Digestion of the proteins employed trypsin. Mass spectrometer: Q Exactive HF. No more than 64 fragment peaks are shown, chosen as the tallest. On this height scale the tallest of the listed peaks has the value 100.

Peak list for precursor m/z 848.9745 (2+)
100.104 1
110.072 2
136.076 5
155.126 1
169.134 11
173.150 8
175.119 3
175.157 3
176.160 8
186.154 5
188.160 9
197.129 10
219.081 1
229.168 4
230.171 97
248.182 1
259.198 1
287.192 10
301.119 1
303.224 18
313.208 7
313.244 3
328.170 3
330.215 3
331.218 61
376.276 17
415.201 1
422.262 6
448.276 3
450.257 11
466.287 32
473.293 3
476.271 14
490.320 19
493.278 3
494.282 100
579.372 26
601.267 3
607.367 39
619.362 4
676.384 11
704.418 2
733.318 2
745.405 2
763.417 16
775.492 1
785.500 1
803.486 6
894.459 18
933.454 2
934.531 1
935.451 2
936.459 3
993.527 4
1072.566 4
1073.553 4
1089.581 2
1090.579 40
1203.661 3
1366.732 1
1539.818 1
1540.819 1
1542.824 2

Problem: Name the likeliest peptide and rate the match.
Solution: [+229.1629]-TYIPVMSGENK[+229.1629] (confidence 99%)

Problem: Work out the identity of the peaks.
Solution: 136.076: imm Y, 169.134: PV-28 internal, 197.129: PV internal, 219.081: MS internal, 230.171: cleaved tag, 303.224: a1, 328.170: PVM internal, 331.218: b1, 376.276: y1, 415.201: PVMS internal, 466.287: a2, 473.293: y2-17, 476.271: b2-18, 490.320: y2, 494.282: b2, 579.372: a3, 601.267: PVMSGE internal, 607.367: b3, 619.362: y3, 676.384: y4, 704.418: b4, 745.405: y5-18, 763.417: y5, 775.492: a5, 803.486: b5, 894.459: y6, 934.531: b6, 993.527: y7, 1072.566: y8-18, 1073.553: y8-17, 1090.579: y8, 1203.661: y9, 1366.732: y10

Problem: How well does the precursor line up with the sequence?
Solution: That is an error of +4.3 ppm, since the calculated m/z is 848.9708.

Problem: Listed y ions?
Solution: y1, y2, y3, y4, y5, y6, y7, y8, y9 and y10.

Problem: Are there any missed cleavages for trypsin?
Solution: No, none.

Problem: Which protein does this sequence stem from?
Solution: Titin (Ttn, A2ASS6), residues 16314 to 16324.